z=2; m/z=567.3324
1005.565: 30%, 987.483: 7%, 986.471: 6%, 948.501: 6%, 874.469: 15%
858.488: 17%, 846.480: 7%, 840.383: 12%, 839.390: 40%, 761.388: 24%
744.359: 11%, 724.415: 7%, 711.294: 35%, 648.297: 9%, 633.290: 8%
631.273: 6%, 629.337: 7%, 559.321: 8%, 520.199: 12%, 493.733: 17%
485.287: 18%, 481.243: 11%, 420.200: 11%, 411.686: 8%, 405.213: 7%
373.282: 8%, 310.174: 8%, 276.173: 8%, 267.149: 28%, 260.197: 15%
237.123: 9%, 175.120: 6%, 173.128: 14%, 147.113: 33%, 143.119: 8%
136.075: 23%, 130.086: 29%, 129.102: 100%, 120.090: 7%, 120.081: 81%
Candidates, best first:
* KFENEIILK - very high, 99%
Modified residues: none; Precursor mass error: +0.9 ppm; Matched intensity: 55%; Bonds covered: 7 of 8; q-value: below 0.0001; Protein's organism: Mus musculus; Measured neutral mass: 1132.650 Da; Order taken from the database: N4-E5
Marked peaks: 120.081 is immonium F, 129.102 is y1-H2O, 130.086 is y1-NH3, 147.113 is y1, 260.197 is y2, 276.173 is b2, 373.282 is y3, 405.213 is b3, 631.273 is b5-NH3, 648.297 is b5, 744.359 is b6-NH3, 761.388 is b6, 858.488 is y7, 874.469 is b7, 1005.565 is y8

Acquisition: Biological source: Mus musculus. The peptides come from proteins digested with trypsin. Spectra were recorded on Orbitrap Exploris 480 using HCD fragmentation.